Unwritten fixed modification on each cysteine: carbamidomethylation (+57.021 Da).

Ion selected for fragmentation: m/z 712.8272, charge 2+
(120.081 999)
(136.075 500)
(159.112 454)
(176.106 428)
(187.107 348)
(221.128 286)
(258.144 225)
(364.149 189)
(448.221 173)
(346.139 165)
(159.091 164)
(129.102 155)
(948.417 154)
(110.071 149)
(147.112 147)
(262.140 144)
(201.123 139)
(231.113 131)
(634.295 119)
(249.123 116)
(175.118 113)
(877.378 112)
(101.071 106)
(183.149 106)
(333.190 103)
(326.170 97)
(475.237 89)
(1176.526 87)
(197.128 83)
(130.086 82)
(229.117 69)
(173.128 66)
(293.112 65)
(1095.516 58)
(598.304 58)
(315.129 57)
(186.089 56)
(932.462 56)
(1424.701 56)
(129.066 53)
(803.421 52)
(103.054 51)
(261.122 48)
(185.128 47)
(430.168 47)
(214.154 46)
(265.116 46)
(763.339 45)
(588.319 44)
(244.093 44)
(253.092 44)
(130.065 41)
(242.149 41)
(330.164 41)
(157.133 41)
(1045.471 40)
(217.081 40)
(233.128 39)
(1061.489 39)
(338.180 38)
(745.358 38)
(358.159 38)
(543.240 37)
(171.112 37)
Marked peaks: 147.112: y1 +K, 262.140: y2 +D, 448.221: y3 +W, 634.295: y4 +W, 763.339: y5 +E, 877.378: y6 +N, 948.417: y7 +A, 1176.526: y9 +DL, 249.123: b2 +FT, 364.149: b3 +D, 129.102: y1-H2O, 130.086: y1-NH3, 231.113: b2-H2O, 346.139: b3-H2O, 221.128: a2, 157.133: internal-LA-CO, 185.128: internal-LA, 201.123: internal-DL-CO, 217.081: internal-TD, 229.117: internal-DL, 244.093: internal-NE, 315.129: internal-ANE, 330.164: internal-TDL, 430.168: internal-NEW, 120.081: F immonium, 159.091: W immonium
Best hit: FTDLANEWWDK - very high
Mods: none
Elemental formula: C67H89N15O20
Calculated monoisotopic mass: 1423.6408 Da
Precursor mass error: -0.7 ppm
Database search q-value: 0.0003
Stretches of unproven order: F1-T2

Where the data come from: The protein sample was treated with trypsin for digestion. MS used: Q Exactive. Note that fragments of known charge are reported as if singly charged.